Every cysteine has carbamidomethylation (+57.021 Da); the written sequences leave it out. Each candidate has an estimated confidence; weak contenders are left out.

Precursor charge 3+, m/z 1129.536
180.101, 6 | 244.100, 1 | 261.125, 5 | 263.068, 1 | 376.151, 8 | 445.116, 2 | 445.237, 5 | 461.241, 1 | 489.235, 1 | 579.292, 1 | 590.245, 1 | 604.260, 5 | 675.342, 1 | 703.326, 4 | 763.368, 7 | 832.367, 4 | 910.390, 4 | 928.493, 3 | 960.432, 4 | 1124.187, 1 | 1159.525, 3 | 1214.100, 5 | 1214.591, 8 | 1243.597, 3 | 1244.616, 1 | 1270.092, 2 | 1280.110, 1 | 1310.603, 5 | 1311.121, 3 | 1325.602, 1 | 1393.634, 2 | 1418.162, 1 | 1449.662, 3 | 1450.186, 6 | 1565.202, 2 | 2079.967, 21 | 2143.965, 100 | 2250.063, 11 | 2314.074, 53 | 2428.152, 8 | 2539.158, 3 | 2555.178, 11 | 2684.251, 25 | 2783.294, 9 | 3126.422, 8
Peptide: LM(+15.99)DLDVEQLGIPEQEYSCVIKM(+15.99)PSGEFAR
Certainty: 90%
Chemical formula: C146H232N36O50S3
Calculated monoisotopic mass: 3385.5880 Da
Bonds covered: 12 of 28
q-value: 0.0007
From protein: Proliferating cell nuclear antigen (Pcna, P17918)
Location: 118-146
Neutral mass: 3385.586 Da
Order not shown by the fragments: L1-M2, G10-I11, P12-K21, P23-S24, G25-R29
Ion assignments:
261.13 b2+
263.07 internal M(+15.99)D
376.15 b3+
461.24 a4+
489.24 b4+
579.29 y5+
604.26 b5+
703.33 b6+
763.37 y7+
832.37 b7+
910.39 y8+
960.43 b8+
1214.10 y21++
1243.60 b11+
1393.63 y12-NH3+
1449.66 y25++
2079.97 y18-CH4SO+
2143.97 y18+
2250.06 y20-CH4SO+
2314.07 y20+
2555.18 y22+
2684.25 y23+
2783.29 y24+
3126.42 y27+

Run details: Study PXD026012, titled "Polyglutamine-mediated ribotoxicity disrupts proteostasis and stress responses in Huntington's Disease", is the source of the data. Species listed for the study: Homo sapiens and Mus musculus. The sample: method: HCD, Orbitrap MS/MS peak list (MaxQuant). The enzyme used for digestion was trypsin. Charge deconvolution was applied to those fragments whose charge was readable.